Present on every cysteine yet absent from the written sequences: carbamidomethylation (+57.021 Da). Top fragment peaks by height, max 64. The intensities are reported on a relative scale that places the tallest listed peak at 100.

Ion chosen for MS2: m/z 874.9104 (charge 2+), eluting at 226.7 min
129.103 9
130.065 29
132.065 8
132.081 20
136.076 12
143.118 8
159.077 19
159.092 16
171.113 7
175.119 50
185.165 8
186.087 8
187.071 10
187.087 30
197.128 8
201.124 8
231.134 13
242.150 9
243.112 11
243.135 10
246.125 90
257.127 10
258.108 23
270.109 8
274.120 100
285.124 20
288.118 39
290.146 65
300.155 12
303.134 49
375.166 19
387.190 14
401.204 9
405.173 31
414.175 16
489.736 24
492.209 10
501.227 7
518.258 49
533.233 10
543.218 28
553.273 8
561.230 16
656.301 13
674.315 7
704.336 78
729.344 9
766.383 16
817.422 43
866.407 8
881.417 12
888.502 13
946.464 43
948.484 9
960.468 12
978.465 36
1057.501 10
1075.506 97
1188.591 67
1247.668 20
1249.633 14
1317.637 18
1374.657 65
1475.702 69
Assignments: 175.119 is y1, 290.146 is y2, 405.173 is y3, 518.258 is y4, 704.336 is y5, 817.422 is y6, 946.464 is y7, 1075.506 is y8, 1188.591 is y9, 1317.637 is y10, 1374.657 is y11, 1475.702 is y12, 274.120 is b2, 375.166 is b3, 561.230 is b5, 674.315 is b6, 501.227 is y4-NH3, 1057.501 is y8-H2O, 729.344 is y12-H2O 2+, 414.175 is b4-H2O, 543.218 is b5-H2O, 656.301 is b6-H2O, 246.125 is a2, 533.233 is a5, 159.077 is internal TG, 187.071 is internal GE, 243.135 is internal EI, 270.109 is internal TGE-H2O, 288.118 is internal TGE, 300.155 is internal GEI, 401.204 is internal TGEI, 159.092 is W immonium
Best candidate: SWTGEIEELWLDDR (0.99)
Mods: none; Formula: C78H113N19O27; Calculated mass: 1747.8053 Da; Error: +0.5 ppm; Intensity explained: 70%; Cleavages seen: 12 of 13; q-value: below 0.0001; Stretches of unproven order: S1-W2

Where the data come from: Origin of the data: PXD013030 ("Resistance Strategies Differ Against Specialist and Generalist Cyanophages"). Conditions of this sample: organism: Synechococcus; treatment: cyanophage infection. Cleavage enzyme: trypsin. Mass spectrometer: Q Exactive. Fragmentation method: HCD.